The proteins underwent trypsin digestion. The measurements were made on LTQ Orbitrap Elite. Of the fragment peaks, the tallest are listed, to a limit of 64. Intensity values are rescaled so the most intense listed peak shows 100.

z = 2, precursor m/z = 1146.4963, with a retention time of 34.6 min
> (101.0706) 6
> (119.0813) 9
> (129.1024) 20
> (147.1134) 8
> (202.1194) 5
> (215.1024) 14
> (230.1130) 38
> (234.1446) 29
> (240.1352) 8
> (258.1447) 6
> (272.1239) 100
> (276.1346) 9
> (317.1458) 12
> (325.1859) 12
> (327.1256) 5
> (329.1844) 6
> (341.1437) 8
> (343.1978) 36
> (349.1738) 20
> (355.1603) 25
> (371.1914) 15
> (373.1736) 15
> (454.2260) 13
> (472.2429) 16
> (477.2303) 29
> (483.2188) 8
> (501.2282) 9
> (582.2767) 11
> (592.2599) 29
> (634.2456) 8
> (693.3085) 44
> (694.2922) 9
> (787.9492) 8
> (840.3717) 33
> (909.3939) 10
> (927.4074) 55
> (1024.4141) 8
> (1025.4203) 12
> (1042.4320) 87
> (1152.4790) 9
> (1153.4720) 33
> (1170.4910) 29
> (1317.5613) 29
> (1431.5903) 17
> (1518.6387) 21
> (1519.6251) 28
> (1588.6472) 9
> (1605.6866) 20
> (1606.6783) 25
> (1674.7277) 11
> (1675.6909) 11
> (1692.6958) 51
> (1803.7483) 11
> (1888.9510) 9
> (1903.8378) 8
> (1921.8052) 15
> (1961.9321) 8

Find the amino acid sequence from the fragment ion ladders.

Given a precursor m/z of 1146.4963 and a charge of 2+, the neutral mass equals 2290.978 Da.

In the y series, reading runs from the C-terminus and begins at water plus a proton (19.018):
y1 147.1134: +128.0956 = K
y2 234.1446: +87.0312 = S
y3 349.1738: +115.0292 = D
y4 477.2303: +128.0565 = Q
y5 592.2599: +115.0296 = D
y6 693.3085: +101.0486 = T
y7 840.3717: +147.0632 = F
y8 927.4074: +87.0357 = S
y9 1042.4320: +115.0246 = a mass that would fit D
y10 1170.4910: +128.0590 = Q
y11 1317.5613: +147.0703 = F
y12 1431.5903: +114.0290 = N
y13 1518.6387: +87.0484 = S
y14 1605.6866: +87.0479 = S
y? 1921.8052: +316.1186 = a gap that fits C(+57.02) + R (order open)
Step from the final y ion to the whole peptide (MH+): 370.18 = an unassigned stretch

The b series is read from the N-terminus and starts from a proton (1.007):
b2 215.1024: +214.0951 = a gap that fits D + V (order open)
b3 272.1239: +57.0215 = G
b4 371.1914: +99.0675 = V
b5 472.2429: +101.0515 = T

Joining the ladders at b 472.2429 and y 1605.6866: 215.06 = an unassigned stretch

So far the sequence reads [214.0951 Da]GVT[215.06 Da]SSNFQ[115.0246 Da]SFTDQDSK, with masses in place of the unread parts.

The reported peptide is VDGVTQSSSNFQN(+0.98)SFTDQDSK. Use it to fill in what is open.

- VD: calculated 214.095, observed 214.0951
- QS: calculated 215.091, observed 215.06
- N(+0.98): calculated 115.027, observed 115.0246
The peptide's calculated mass is 2290.983 Da.

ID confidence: 0.99
Ion assignments:
147.1134: y1
234.1446: y2
349.1738: y3
477.2303: y4
592.2599: y5
693.3085: y6
840.3717: y7
927.4074: y8
1042.4320: y9
1170.4910: y10
1317.5613: y11
1431.5903: y12
1518.6387: y13
1605.6866: y14
1692.6958: y15
1921.8052: y17
215.1024: b2
272.1239: b3
371.1914: b4
472.2429: b5
129.1024: y1-H2O
909.3939: y8-H2O
1024.4141: y9-H2O
1152.4790: y10-H2O
1153.4720: y10-NH3
1588.6472: y14-NH3
1675.6909: y15-NH3
1803.7483: y16-NH3
454.2260: b5-H2O
343.1978: a4
202.1194: int. TQ-CO
230.1130: int. TQ
240.1352: int. GVT-H2O
258.1447: int. GVT
276.1346: int. FQ
317.1458: int. TQS
329.1844: int. VTQ
373.1736: int. DGVT
101.0706: Q immonium
1606.6783: y14 M+1